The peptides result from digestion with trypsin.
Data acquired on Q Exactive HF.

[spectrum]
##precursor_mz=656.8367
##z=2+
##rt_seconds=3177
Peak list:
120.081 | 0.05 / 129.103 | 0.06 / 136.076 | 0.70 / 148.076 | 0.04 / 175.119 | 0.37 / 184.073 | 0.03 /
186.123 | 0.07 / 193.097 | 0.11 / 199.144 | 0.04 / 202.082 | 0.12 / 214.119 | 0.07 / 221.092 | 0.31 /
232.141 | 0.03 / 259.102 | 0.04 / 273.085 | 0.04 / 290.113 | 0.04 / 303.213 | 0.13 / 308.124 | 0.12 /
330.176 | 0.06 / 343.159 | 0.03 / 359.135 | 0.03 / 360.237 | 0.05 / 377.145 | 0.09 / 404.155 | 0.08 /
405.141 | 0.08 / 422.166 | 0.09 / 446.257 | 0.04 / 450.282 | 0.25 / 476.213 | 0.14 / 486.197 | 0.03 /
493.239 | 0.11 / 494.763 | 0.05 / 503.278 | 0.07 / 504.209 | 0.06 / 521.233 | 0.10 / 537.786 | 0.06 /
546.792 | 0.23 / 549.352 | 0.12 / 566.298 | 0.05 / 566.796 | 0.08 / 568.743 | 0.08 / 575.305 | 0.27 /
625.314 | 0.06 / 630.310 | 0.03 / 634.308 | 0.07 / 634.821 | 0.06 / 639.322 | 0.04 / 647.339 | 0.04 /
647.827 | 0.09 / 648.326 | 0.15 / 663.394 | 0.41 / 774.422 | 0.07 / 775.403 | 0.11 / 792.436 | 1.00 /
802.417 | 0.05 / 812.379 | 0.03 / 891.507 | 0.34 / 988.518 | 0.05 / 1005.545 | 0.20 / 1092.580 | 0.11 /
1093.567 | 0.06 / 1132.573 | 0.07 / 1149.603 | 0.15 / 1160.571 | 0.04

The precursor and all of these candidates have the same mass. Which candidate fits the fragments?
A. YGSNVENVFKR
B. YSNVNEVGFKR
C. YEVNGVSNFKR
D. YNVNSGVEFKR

Candidate A, YGSNVENVFKR. Per candidate, the matched b and y ions number 18 for A, 5 for B, 5 for C and 5 for D.

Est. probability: 99%
Interpreted peaks: 792.436 y6; 136.076 immonium Y; 663.394 y5; 175.119 y1; 891.507 y7; 221.092 b2; 575.305 y10++; 450.282 y3; 546.792 y9++; 1005.545 y8; 648.326 precursor-NH3++; 1149.603 y10; 303.213 y2; 308.124 b3; 549.352 y4; 202.082 internal SN; 1092.580 y9; 193.097 a2; 493.239 a5; 775.403 y6-NH3; 521.233 b5; 422.166 b4; 647.827 precursor-H2O++; 566.796 y10-NH3++; 405.141 b4-NH3; 404.155 b4-H2O; 186.123 internal NV-CO; 503.278 y8++; 1132.573 y10-NH3; 774.422 y6-H2O; 214.119 internal NV; 537.786 y9-H2O++; 504.209 b5-NH3; 988.518 y8-NH3; 566.298 y10-H2O++; 494.763 y8-NH3++; 120.081 immonium F; 290.113 b3-H2O; 446.257 y7++; 259.102 internal GSN; 343.159 internal NVE; 184.073 internal SN-H2O